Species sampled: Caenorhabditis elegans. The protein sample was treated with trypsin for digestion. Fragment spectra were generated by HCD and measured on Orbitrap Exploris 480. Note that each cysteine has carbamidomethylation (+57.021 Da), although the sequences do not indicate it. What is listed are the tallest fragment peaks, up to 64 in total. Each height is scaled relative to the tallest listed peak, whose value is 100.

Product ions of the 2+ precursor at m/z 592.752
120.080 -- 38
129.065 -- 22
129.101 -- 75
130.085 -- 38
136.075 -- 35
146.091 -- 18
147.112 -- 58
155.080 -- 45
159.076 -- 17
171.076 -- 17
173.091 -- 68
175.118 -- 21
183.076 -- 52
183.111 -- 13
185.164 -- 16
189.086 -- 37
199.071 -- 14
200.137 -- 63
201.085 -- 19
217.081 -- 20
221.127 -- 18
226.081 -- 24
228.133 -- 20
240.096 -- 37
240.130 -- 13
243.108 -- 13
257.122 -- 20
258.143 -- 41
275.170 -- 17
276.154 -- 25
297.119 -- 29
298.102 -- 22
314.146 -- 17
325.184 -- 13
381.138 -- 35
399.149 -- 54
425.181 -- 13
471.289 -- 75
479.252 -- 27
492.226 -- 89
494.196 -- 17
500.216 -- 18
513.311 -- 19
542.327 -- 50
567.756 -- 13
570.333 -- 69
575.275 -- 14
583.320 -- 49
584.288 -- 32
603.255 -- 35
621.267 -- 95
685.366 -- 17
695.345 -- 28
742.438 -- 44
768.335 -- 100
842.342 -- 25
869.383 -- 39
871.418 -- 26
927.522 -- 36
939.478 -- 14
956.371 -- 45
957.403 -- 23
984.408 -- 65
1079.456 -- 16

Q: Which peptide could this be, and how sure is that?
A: EADTFESEEK (99%)

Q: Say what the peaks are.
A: F immonium = 120.080, y(1)-H2O = 129.101, y(1)-NH3 = 130.085, y(1) = 147.112, a(2) = 173.091, b(2)-H2O = 183.076, b(2) = 201.085, y(2)-H2O = 258.143, y(2) = 276.154, b(3)-H2O = 298.102, b(4)-H2O = 399.149, y(4) = 492.226, y(5)-H2O = 603.255, y(5) = 621.267, y(6) = 768.335, y(7) = 869.383, y(8) = 984.408

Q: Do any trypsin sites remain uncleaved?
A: Missed cleavages: none.

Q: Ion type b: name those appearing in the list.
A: b2.